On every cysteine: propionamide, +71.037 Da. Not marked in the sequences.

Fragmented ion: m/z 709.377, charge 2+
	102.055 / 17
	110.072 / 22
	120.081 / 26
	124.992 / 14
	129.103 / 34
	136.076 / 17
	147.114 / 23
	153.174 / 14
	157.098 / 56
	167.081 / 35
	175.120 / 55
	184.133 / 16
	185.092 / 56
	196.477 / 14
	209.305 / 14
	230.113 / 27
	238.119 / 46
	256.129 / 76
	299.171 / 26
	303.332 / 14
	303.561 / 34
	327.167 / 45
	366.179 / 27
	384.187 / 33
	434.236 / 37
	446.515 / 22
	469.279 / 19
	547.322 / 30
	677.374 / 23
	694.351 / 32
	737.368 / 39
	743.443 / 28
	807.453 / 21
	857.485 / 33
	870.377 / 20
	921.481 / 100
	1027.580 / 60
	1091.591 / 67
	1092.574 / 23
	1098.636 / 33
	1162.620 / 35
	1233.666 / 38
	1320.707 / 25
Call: PSAAGINLM[+15.9949]IGTTR - firm
PTMs: oxidation on M9; Elemental formula: C59H104N18O20S; Bond coverage: 11 of 13; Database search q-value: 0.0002; Protein match: ATP-dependent RNA helicase A (DHX9, Q28141); Taxon: Bos taurus
Explained peaks: 157.098: a2, 167.081: b2-H2O, 175.120: y1, 185.092: b2, 230.113: internal SAA, 238.119: b3-H2O, 256.129: b3, 299.171: a4, 327.167: b4, 366.179: b5-H2O, 384.187: b5, 434.236: y4, 547.322: y5, 694.351: y6, 743.443: y7-CH4SO, 807.453: y7, 857.485: y8-CH4SO, 921.481: y8, 1091.591: y10, 1162.620: y11, 1233.666: y12, 1320.707: y13

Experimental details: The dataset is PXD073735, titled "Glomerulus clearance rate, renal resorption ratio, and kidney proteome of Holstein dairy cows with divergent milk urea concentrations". Sample source (organism): Bos taurus. Sample conditions: strain: German Holstein; material: kidney cortex and medulla; medium: total mixed ration, 15% crude protein. Proteins were subjected to digestion with trypsin. Data acquired on Q Exactive HF.